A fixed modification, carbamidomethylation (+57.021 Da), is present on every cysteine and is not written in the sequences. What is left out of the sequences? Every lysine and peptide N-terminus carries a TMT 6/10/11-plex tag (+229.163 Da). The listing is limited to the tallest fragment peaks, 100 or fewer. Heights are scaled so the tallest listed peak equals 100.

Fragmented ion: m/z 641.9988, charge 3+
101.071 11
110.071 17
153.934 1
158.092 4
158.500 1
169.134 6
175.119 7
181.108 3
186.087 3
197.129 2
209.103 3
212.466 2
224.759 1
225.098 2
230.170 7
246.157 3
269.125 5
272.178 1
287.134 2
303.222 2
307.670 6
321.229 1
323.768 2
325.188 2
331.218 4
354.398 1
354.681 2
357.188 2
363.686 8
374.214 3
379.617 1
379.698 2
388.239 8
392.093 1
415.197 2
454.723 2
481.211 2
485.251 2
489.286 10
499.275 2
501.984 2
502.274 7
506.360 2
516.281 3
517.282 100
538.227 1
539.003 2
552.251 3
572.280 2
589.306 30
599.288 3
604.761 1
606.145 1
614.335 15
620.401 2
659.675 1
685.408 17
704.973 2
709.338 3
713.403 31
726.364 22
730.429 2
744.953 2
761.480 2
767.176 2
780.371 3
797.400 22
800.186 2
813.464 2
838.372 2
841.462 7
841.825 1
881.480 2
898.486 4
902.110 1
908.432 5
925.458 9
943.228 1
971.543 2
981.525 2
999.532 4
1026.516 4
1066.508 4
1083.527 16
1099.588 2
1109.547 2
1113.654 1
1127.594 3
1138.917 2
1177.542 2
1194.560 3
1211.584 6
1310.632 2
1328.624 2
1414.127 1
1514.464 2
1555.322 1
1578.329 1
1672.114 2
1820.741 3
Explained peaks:
- 175.119: y1 +R
- 246.157: y2 +A
- 374.214: y3 +Q
- 502.274: y4 +Q
- 589.306: y5 +S
- 726.364: y6 +H
- 363.686: y6^2
- 797.400: y7 +A
- 925.458: y8 +Q
- 1026.516: y9 +T
- 1083.527: y10 +G
- 1211.584: y11 +Q
- 331.218: b1 +T
- 388.239: b2 +G
- 517.282: b3 +E
- 614.335: b4 +P
- 713.403: b5 +V
- 841.462: b6 +Q
- 898.486: b7 +G
- 999.532: b8 +T
- 1127.594: b9 +Q
- 158.092: y1-NH3
- 357.188: y3-NH3
- 485.251: y4-NH3
- 572.280: y5-NH3
- 709.338: y6-NH3
- 354.681: y6-H2O^2
- 780.371: y7-NH3
- 908.432: y8-NH3
- 454.723: y8-NH3^2
- 1066.508: y10-NH3
- 1194.560: y11-NH3
- 499.275: b3-H2O
- 981.525: b8-H2O
- 303.222: a1
- 489.286: a3
- 685.408: a5
- 813.464: a6
- 971.543: a8
- 1099.588: a9
- 169.134: int(PV-CO)
- 181.108: int(AH-CO)
- 186.087: int(QG)
- 197.129: int(PV)
- 209.103: int(AH)
- 225.098: int(HS)
- 269.125: int(QGT-H2O)
- 287.134: int(QGT)
- 325.188: int(PVQ)
- 415.197: int(QGTQ)
- 481.211: int(HSQQ)
- 101.071: imm. Q
- 110.071: imm. H
- 230.170: cleaved tag
Ranking:
#1 TGEPVQGTQAHSQQAR 99%
Modifications: only the fixed ones | Calculated monoisotopic mass: 1922.9761 Da | Share of listed intensity explained: 84% | Backbone bonds with an ion: 15 of 15 | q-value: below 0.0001 | Source protein: Transforming, acidic coiled-coil containing protein 2 (Tacc2, E9Q8T1) | Location: 1462-1477 | Protein's organism: Mus musculus

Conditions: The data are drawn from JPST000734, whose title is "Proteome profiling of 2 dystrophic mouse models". Source organism: Mus musculus. Conditions of this sample: strain: C57BL/6 background; material: tibialis anterior muscle; health: mixed: healthy and Duchenne muscular dystrophy models; time: 16 weeks of age; multiplexed genotypes: wild type, mdx, mdx52 (3 mice each). For digestion, trypsin was used. Precursors were fragmented using HCD; instrument: Q Exactive.